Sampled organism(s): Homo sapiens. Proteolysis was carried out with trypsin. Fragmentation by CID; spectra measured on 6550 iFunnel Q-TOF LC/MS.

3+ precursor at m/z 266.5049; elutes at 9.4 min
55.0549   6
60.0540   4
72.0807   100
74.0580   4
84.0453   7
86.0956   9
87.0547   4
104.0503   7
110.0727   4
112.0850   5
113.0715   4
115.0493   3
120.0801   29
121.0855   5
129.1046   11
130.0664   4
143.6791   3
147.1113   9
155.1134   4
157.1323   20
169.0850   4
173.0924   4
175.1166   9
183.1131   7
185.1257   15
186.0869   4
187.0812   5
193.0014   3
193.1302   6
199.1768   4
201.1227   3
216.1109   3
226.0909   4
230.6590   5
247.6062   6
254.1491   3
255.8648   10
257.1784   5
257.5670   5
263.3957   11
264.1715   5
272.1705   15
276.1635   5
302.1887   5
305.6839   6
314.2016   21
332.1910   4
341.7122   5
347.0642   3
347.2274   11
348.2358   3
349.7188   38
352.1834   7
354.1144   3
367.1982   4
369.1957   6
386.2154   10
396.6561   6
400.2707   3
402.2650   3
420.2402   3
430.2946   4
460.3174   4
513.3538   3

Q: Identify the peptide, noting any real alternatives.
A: VANLKPR (98%)

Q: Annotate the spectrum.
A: y1+ +R 175.1166, y2+ +P 272.1705, y3+ +K 400.2707, y4+ +L 513.3538, y4++ 257.1784, y5++ +N 314.2016, y6++ +A 349.7188, y5-NH3++ 305.6839, immonium V 72.0807, immonium L/I 86.0956, immonium N 87.0547

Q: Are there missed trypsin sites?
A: No, none.